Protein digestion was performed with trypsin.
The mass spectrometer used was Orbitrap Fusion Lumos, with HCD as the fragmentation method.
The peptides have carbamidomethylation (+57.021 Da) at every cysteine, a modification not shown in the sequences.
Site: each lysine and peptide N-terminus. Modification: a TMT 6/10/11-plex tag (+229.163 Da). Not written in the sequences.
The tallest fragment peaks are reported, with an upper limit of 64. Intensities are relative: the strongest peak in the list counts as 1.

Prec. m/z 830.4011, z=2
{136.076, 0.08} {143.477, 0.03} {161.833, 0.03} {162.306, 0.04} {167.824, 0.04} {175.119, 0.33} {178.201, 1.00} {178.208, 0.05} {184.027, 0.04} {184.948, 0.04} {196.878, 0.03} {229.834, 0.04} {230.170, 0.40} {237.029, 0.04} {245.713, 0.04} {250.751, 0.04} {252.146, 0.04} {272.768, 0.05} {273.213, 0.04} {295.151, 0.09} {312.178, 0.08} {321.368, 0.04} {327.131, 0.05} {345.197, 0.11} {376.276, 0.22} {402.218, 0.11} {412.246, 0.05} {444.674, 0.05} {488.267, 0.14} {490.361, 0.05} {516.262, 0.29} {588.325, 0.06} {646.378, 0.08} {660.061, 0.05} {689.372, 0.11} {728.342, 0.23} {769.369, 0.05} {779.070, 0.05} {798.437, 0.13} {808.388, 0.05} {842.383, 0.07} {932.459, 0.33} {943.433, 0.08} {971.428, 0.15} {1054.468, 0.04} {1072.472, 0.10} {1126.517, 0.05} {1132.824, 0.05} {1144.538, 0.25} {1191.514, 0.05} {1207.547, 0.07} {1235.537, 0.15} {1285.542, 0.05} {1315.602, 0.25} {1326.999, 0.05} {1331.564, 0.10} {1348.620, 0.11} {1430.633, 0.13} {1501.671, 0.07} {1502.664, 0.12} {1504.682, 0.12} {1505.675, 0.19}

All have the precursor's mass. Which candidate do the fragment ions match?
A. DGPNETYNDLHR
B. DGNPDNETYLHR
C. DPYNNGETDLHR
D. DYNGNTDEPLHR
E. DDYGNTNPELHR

Which one? B, DGNPDNETYLHR.

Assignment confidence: 0.99
Annotated peaks: 230.170 cleaved tag, 175.119 y1, 932.459 y7, 516.262 b3, 1144.538 y9, 1315.602 y11, 728.342 b5, 971.428 b7, 1235.537 b9, 488.267 a3, 1348.620 b10, 345.197 b1, 689.372 y5, 402.218 b2, 1072.472 b8, 295.151 y2-NH3, 136.076 imm. Y, 943.433 a7, 312.178 y2, 1207.547 a9, 842.383 b6, 588.325 y4, 327.131 int. NPD, 1126.517 y9-H2O, 1054.468 b8-H2O